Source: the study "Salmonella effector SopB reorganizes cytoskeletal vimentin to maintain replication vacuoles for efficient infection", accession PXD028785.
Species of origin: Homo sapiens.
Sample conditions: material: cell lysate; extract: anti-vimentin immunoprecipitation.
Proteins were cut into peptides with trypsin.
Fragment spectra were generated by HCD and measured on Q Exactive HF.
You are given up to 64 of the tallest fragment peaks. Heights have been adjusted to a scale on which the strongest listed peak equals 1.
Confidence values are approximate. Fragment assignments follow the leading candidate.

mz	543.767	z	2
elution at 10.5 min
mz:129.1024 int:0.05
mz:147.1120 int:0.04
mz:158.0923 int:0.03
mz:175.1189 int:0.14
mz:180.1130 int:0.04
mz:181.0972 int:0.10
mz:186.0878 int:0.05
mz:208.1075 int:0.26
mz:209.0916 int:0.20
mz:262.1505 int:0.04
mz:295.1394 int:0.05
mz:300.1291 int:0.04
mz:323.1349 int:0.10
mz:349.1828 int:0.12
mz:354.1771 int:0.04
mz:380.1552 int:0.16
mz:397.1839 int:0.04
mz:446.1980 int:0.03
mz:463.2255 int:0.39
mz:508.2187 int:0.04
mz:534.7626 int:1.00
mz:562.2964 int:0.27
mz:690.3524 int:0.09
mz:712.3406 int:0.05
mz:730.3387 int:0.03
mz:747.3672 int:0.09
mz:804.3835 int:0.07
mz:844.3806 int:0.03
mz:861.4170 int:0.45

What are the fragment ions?
158.0923	y1-NH3
175.1189	y1
186.0878	int(GQ)
208.1075	b2-H2O
209.0916	b2-NH3
262.1505	y2
300.1291	int(GGGQ)
323.1349	b4-NH3
349.1828	y3
380.1552	b5-NH3
397.1839	b5
446.1980	y4-NH3
463.2255	y4
508.2187	b6-NH3
534.7626	precursor-H2O(2+)
562.2964	y5
690.3524	y6
747.3672	y7
861.4170	y9

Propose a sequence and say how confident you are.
{"QPGGGQVNSSR": "confident"}

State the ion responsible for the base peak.
Peak at m/z 534.7626, assigned precursor-H2O(2+): the whole peptide after loss of water.

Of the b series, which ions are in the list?
b5.

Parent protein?
mRNA decay activator protein ZFP36L1 (ZFP36L1, Q07352), residues 104 to 114.